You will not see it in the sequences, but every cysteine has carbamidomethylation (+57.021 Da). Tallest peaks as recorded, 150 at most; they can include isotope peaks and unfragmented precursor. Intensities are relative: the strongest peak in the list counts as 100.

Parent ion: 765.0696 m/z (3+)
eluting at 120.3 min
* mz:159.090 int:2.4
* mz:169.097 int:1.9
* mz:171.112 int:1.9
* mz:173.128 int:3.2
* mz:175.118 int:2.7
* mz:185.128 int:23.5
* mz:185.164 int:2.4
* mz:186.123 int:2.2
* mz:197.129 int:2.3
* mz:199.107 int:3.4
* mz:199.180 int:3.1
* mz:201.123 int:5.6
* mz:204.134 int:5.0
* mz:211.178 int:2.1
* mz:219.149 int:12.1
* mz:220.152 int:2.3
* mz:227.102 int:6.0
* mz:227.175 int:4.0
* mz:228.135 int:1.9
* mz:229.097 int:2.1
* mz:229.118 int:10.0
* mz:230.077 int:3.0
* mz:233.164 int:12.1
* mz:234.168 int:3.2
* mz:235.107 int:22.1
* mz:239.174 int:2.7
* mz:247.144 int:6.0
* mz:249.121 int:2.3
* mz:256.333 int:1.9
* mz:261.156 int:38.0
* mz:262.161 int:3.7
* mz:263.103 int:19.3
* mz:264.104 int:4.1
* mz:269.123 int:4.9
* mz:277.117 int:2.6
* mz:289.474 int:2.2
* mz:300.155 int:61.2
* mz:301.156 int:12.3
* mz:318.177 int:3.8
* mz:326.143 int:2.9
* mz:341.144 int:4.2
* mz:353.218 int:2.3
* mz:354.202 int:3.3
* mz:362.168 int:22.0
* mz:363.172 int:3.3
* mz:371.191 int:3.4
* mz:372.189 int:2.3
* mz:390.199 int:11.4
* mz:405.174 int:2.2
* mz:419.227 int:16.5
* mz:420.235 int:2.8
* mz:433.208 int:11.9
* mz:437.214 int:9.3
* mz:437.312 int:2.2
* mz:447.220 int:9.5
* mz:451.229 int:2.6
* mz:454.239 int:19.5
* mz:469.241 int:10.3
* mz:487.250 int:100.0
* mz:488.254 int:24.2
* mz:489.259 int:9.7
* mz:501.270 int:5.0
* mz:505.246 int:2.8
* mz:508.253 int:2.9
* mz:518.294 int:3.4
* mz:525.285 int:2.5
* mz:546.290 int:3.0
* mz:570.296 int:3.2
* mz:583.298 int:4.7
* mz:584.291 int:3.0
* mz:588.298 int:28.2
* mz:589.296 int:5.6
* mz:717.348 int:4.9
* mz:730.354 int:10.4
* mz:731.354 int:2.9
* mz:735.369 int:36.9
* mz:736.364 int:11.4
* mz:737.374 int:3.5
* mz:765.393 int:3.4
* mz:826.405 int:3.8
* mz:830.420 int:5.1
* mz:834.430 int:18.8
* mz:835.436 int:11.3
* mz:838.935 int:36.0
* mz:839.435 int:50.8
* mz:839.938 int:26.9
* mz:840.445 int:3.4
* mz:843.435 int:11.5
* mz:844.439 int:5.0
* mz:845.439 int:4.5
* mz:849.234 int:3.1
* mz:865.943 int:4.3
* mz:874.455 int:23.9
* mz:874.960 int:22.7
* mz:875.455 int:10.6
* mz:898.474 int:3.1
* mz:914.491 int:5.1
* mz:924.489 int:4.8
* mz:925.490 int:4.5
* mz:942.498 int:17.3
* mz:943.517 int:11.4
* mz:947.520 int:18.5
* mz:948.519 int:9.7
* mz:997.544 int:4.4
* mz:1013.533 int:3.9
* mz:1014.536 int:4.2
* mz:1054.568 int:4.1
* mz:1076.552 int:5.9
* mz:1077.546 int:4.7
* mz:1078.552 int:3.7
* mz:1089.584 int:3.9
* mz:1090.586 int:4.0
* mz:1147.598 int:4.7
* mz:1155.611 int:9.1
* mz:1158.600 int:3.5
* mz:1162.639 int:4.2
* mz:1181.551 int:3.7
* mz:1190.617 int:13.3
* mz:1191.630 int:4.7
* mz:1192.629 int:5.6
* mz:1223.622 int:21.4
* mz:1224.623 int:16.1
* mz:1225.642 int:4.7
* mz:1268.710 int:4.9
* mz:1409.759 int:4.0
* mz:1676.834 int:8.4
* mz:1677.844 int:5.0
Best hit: ALDFVAPGNGKFELVFTPEGGK 0.99
Modifications: none
Calculated mass: 2292.1790 Da
Precursor mass error: +3.5 ppm
Share of listed intensity explained: 75%
Cleavages seen: 15 of 21
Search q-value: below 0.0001
From protein: Isocitrate dehydrogenase [NADP] (MEDL_67662, A0A8S3VHW6)
Location: 179-200
Taxon: Mytilus edulis
Ions assigned: y2 204.134; y3 261.156; y4 390.199; y5 487.250; y6 588.298; y7 735.369; y8 834.430; y9 947.520; y10 1076.552; y11 1223.622; y16 1676.834; y16(2+) 838.935; y17(2+) 874.455; b2 185.128; b3 300.155; b4 447.220; b5 546.290; y2-18 186.123; y4-18 372.189; y5-18 469.241; y6-18 570.296; y7-18 717.348; y16-17(2+) 830.420; y17-17(2+) 865.943; a4 419.227; a5 518.294; AP internal 169.097; VA internal 171.112; TP internal 199.107; LD-28 internal 201.123; FV-28 internal 219.149; PE internal 227.102; LD internal 229.118; DF-28 internal 235.107; FV internal 247.144; FT internal 249.121; DF internal 263.103; PGN internal 269.123; FE internal 277.117; PGNG internal 326.143; PEGG internal 341.144; DFV internal 362.168; DFVA internal 433.208; PGNGK internal 454.239; FV-28 internal iso1 220.152; y3 iso1 262.161; DF internal iso1 264.104; b3 iso1 301.156; DFV internal iso1 363.172; y5 iso1 488.254; y5 iso2 489.259; y8 iso1 835.436; y16(2+) iso1 839.435; y16(2+) iso2 839.938; y16(2+) iso3 840.445; y17(2+) iso1 874.960; y17(2+) iso2 875.455; y9 iso1 948.519; y10 iso1 1077.546; y10 iso2 1078.552; y11 iso1 1224.623; y16 iso1 1677.844

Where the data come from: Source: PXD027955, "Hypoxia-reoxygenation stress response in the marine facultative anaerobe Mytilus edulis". In terms of species, the sample is from Mytilus edulis. Sample details: material: digestive gland mitochondria; extract: phosphoprotein enrichment; treatment: normoxic control. Cleaved with trypsin. The spectra were recorded on Q Exactive.